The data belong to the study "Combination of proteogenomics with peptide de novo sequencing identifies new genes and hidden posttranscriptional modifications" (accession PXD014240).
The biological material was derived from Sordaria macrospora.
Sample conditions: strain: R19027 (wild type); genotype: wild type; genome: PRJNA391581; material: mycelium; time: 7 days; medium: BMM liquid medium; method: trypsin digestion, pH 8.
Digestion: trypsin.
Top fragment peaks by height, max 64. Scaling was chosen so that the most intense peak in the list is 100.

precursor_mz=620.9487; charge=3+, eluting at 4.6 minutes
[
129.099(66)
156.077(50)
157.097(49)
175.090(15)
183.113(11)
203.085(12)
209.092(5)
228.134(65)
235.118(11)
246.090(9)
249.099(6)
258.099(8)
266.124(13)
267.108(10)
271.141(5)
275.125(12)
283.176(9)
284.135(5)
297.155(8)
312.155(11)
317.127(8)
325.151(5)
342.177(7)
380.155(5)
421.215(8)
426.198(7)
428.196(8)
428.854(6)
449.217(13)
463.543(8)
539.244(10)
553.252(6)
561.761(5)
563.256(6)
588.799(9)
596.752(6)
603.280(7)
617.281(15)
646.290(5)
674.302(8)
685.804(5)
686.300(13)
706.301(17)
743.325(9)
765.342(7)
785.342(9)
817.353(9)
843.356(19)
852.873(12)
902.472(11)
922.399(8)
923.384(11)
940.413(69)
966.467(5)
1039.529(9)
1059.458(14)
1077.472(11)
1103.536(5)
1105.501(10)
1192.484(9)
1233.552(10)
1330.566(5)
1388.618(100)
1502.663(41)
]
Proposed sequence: GVAMNPVDHPHGGGNHQH, 99%
PTMs: none
Chemical formula: C77H113N29O24S
Error: +0.5 ppm
Explained intensity: 65%
Bond coverage: 12 of 17
Protein match: 60S ribosomal protein L2 (SMACR_08848, A0A8S8ZX45)
Position in protein: 201-218
Protein's organism: Sordaria macrospora
Order not fixed by the main ion series: G1-V2, G12-H16
Fragment ions: y13 = 1388.62; y9 = 940.41; b3 = 228.13; y1 = 156.08; b2 = 157.10; y14 = 1502.66; y8 = 843.36; y7 = 706.30; int(AM-28) = 175.09; y13-17^2 = 686.30; int(PVDH) = 449.22; y2-18 = 266.12; y16^2 = 852.87; int(AM) = 203.09; y10 = 1077.47; int(PVD) = 312.16; y9-17 = 923.38; int(HP) = 235.12; y2-17 = 267.11; y10^2 = 539.24; int(MN) = 246.09; y15^2 = 817.35; y14-17^2 = 743.33; int(AMN) = 317.13; int(NPVD) = 426.20; y11^2 = 596.75; y2 = 284.14; y12^2 = 646.29; y13-18^2 = 685.80